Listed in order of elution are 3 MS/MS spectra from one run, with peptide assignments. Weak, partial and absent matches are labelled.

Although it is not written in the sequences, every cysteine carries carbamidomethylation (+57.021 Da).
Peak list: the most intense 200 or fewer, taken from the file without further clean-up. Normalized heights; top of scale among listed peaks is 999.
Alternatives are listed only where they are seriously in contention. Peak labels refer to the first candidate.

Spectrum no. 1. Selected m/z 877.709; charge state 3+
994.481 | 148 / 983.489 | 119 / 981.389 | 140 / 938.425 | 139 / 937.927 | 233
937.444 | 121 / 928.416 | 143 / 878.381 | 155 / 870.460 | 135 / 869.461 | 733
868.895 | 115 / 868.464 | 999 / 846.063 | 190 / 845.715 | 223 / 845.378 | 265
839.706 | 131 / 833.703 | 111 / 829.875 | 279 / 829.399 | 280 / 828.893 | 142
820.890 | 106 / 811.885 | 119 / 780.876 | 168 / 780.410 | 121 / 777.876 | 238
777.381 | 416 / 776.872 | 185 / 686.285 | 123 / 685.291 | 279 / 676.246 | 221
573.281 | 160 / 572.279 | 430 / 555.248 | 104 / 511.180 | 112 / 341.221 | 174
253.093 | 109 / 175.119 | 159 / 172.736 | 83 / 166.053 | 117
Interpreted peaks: y1 +R at 175.12 | y5 at 572.28 | y8 +PAK at 868.46 | y9 +D at 983.49 | y14++ at 776.87 | y5-NH3 at 555.25 | y16-H3PO4++ at 868.90 | b10-H3PO4 at 981.39 | int. PRDNSD at 685.29 | y5 13C at 573.28 | y8 13C at 869.46 | y8 13C2 at 870.46
Assignment: GGSSEELHDS(+79.97)PRDNSDPAKPGNER
Probability correct: 85%
Not ruled out: none found
Elemental formula: C101H160N35O46P
Source protein: Hepatoma-derived growth factor-related protein 2 (Hdgfl2, Q3UMU9)

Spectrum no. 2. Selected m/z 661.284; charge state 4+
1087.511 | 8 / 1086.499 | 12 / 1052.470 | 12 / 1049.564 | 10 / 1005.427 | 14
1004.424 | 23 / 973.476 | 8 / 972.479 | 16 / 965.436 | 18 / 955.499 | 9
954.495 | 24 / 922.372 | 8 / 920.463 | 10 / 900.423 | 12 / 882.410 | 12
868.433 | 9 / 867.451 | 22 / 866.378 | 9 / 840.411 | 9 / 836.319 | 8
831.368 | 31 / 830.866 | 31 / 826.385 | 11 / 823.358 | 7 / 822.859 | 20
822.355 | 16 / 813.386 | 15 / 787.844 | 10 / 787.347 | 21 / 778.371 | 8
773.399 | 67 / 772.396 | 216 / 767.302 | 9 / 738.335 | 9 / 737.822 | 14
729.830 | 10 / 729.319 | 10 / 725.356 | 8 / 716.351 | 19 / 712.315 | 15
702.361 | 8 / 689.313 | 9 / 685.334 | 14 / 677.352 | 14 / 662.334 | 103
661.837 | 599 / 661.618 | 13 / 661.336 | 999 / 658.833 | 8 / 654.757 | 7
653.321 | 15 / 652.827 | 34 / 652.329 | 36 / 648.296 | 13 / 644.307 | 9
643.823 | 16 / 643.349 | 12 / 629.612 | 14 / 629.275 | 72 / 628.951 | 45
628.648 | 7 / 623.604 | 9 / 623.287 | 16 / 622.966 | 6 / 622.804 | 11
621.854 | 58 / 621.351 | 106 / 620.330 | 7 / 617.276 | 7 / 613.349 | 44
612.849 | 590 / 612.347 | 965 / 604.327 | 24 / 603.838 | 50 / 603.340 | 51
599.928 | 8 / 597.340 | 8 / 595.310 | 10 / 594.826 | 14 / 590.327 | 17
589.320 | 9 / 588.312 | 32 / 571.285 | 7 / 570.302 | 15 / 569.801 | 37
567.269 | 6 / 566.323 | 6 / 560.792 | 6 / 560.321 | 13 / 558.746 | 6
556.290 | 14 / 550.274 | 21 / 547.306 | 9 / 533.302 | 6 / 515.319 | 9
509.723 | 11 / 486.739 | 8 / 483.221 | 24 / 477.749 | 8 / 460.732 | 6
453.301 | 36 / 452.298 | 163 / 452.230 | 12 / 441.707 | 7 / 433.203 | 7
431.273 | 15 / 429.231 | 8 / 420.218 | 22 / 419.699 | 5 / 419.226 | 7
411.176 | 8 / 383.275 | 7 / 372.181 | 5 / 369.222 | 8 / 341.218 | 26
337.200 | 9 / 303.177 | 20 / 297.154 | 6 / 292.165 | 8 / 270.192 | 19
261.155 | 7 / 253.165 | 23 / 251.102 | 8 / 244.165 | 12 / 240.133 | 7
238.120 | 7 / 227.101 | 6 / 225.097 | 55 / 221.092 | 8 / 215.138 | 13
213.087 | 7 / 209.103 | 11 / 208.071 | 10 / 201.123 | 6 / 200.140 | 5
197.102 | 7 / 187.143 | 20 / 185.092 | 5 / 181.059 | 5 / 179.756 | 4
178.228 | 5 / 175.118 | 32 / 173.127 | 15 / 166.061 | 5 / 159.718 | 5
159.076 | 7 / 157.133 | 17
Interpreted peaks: y2 +NK at 261.16 | y4 +SA at 419.23 | b5 at 556.29 | b6 +E at 685.33 | b7 +Q at 813.39 | b8 +S at 900.42 | b10 +AD at 1086.50 | y10-H3PO4 at 1004.42 | y12-H3PO4++ at 648.30 | y13-H3PO4++ at 729.83 | y14-H3PO4++ at 787.35 | y15-H3PO4++ at 822.86 | y16-H3PO4++ at 866.38 | b8-H2O at 882.41 | b8-H2O++ at 441.71 | a2 at 157.13 | y14-H3PO4++ 13C at 787.84 | y15-H3PO4++ 13C at 823.36 | y10-H3PO4 13C at 1005.43 | b10 13C at 1087.51
Assignment: AIAHYEQSADYYKGEES(+79.97)NSSANK
Probability correct: 30%
Not ruled out: AIAHYEQSADYYKGEESNSS(+79.97)ANK - 30%; AIAHYEQSADYYKGEESNS(+79.97)SANK - 25%
The site of the modification is ambiguous.

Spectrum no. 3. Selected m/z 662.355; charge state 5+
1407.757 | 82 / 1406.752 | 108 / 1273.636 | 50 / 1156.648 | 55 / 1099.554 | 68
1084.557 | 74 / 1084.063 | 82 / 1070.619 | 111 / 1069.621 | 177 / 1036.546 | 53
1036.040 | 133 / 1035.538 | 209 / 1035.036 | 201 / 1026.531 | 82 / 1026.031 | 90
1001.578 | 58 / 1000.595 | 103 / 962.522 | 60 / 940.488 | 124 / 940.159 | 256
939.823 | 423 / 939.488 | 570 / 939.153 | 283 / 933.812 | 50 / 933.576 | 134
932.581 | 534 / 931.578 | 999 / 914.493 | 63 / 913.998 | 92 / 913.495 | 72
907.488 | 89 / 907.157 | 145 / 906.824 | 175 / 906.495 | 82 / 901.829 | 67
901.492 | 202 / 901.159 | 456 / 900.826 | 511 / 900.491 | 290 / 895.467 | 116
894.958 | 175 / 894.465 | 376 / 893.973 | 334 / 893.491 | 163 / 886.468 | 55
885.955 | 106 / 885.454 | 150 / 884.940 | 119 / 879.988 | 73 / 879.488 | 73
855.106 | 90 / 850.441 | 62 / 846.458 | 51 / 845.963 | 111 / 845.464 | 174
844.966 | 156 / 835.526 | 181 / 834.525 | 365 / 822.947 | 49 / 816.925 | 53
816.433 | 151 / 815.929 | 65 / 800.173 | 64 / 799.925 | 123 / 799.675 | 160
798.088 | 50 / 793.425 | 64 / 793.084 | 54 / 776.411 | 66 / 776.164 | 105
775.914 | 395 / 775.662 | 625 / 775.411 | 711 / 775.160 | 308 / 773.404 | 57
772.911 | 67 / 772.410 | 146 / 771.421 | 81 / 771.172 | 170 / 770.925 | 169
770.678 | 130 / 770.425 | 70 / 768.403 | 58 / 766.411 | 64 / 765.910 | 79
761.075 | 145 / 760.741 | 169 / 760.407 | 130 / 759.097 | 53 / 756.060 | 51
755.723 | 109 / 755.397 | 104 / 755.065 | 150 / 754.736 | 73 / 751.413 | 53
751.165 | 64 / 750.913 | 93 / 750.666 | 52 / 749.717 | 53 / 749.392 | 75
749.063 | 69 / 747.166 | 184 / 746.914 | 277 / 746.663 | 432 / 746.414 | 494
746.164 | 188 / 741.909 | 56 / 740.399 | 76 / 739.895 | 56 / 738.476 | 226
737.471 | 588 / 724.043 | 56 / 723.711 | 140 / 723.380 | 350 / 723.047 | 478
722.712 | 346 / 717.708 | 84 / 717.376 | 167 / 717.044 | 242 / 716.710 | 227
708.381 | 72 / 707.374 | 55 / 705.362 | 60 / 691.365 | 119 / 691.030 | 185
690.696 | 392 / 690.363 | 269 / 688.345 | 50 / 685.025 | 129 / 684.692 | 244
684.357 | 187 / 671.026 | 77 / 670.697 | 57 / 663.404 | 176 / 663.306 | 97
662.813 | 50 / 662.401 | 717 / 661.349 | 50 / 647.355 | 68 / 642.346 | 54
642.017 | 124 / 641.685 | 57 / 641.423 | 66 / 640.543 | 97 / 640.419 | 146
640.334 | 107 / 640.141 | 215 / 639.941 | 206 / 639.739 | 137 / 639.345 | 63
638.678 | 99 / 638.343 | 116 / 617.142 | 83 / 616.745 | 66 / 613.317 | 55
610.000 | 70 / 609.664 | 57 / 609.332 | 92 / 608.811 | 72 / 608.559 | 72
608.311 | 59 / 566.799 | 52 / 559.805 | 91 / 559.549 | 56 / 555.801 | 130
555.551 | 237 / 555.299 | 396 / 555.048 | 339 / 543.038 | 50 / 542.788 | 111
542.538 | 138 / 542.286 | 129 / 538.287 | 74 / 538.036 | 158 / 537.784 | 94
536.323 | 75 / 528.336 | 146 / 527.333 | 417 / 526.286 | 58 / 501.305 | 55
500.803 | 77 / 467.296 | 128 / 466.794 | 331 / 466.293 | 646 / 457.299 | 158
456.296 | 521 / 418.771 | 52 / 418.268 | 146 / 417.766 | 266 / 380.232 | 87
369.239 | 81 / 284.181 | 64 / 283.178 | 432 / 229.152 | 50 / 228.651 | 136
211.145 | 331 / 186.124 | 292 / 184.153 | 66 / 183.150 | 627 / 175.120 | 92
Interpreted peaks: y1 +R at 175.12 | y4 +PLA at 456.30 | y4++ at 228.65 | y5 +A at 527.33 | y6 +I at 640.42 | y7 +P at 737.47 | y7++ at 369.24 | y8 +P at 834.53 | y8++ at 417.77 | y9 +P at 931.58 | y9++ at 466.29 | y27+++ at 939.15 | y31^5 at 639.74 | b2 +LP at 211.15 | b17++ at 844.97 | b18++ +P at 893.49 | y10-H3PO4 at 1000.60 | y10-H3PO4++ at 500.80 | y16-NH3++ at 850.44 | b10-H2O at 900.49 | a2 at 183.15 | int. PGK at 283.18 | int. PPGK at 380.23 | int. PGKPGV at 536.32 | a2 13C at 184.15 | y4++ 13C at 229.15 | int. PGK 13C at 284.18 | y8++ 13C at 418.27 | y8++ 13C2 at 418.77 | y4 13C at 457.30 | y9++ 13C at 466.79 | y9++ 13C2 at 467.30 | y10-H3PO4++ 13C at 501.31 | y5 13C at 528.34 | y31^5 13C at 639.94 | y31^5 13C2 at 640.14 | y6 13C at 641.42 | y7 13C at 738.48 | y8 13C at 835.53 | b17++ 13C at 845.46 | b17++ 13C2 at 845.96 | b17++ 13C3 at 846.46 | b10-H2O 13C at 901.49 | y9 13C at 932.58 | y9 13C2 at 933.58 | y27+++ 13C at 939.49 | y27+++ 13C2 at 939.82 | y27+++ 13C3 at 940.16
Assignment: LPPGKPGVGDVSRPFSPPIHSSS(+79.97)PPPIAPLAR
Probability correct: 75%
Not ruled out: LPPGKPGVGDVSRPFSPPIHS(+79.97)SSPPPIAPLAR - 10%
The site of the modification is ambiguous.
Source protein: SH3-containing GRB2-like protein 3-interacting protein 1 (Sgip1, Q8VD37)

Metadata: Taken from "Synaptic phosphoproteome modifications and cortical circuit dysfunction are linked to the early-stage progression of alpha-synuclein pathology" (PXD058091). Sampled organism(s): Mus musculus. Mice were injected in the cortex or striatum with mouse alpha-synuclein preformed fibrils (PFFs) or monomeric alpha-synuclein as control to model early synucleinopathy. Phosphoproteomics of sensorimotor cortex homogenates 3 months post-injection compares PFF- versus monomer-injected animals for each injection site. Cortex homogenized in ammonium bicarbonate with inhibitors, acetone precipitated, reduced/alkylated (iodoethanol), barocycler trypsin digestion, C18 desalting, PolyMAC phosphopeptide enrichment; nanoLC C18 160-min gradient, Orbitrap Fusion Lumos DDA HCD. Conditions of this sample: strain: C57; material: sensorimotor cortex homogenate; treatment: monomeric alpha-synuclein (control); time: 3 months post-injection; extract: phosphopeptide enrichment (PolyMAC). Digestion enzyme: trypsin. The mass spectrometer used was Orbitrap Fusion Lumos, with HCD as the fragmentation method.